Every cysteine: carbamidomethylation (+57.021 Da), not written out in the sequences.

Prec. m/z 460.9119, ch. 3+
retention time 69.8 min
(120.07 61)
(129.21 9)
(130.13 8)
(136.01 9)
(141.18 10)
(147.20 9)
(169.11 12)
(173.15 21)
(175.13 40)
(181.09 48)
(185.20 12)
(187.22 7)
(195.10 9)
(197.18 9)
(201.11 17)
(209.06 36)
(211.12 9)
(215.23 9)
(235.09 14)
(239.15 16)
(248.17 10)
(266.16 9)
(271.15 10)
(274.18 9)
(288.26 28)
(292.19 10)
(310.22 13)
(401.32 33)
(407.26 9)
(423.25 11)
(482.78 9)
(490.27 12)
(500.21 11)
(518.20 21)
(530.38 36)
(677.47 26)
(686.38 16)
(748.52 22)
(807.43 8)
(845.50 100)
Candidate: EPATHPAFELLR
How sure: 0.99
Other contenders: -
PTMs: none
Error: -4.3 ppm
Share of listed intensity explained: 56%
Backbone bonds with an ion: 7 of 11
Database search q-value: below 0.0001
Protein: Peptidase M16C associated domain-containing protein (AB1Y20_010073, A0AB34K3E1)
Species: Prymnesium parvum
Measured neutral mass: 1379.714 Da
Order not shown by the fragments: E1-H5
Peaks accounted for:
(120.07 61) <Imm-F>
(129.21 9) <unknown>
(130.13 8) <unknown>
(136.01 9) <unknown>
(141.18 10) <unknown>
(147.20 9) <unknown>
(169.11 12) <unknown>
(173.15 21) <unknown>
(175.13 40) <y1>
(181.09 48) <unknown>
(185.20 12) <unknown>
(187.22 7) <unknown>
(195.10 9) <unknown>
(197.18 9) <unknown>
(201.11 17) <unknown>
(209.06 36) <b2-H2O>
(211.12 9) <unknown>
(215.23 9) <unknown>
(235.09 14) <unknown>
(239.15 16) <unknown>
(248.17 10) <unknown>
(266.16 9) <unknown>
(271.15 10) <unknown>
(274.18 9) <unknown>
(288.26 28) <y2>
(292.19 10) <unknown>
(310.22 13) <unknown>
(401.32 33) <y3>
(407.26 9) <unknown>
(423.25 11) <y7++>
(482.78 9) <unknown>
(490.27 12) <unknown>
(500.21 11) <unknown>
(518.20 21) <b5-H2O>
(530.38 36) <y4>
(677.47 26) <y5>
(686.38 16) <b7-H2O>
(748.52 22) <y6>
(807.43 8) <unknown>
(845.50 100) <y7>

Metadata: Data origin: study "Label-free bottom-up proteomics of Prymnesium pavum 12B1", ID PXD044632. The sample under study is from Prymnesium parvum. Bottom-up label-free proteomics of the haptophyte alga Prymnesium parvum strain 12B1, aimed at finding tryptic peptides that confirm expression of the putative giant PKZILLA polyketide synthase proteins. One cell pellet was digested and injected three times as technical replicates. Sample details: strain: 12B1; material: lyophilized cell pellet; extract: tryptic peptides (urea/SDS lysate). The protease used was trypsin. MS/MS on Orbitrap Fusion, fragmentation by HCD. Expect fragment mass errors of up to 0.5 m/z.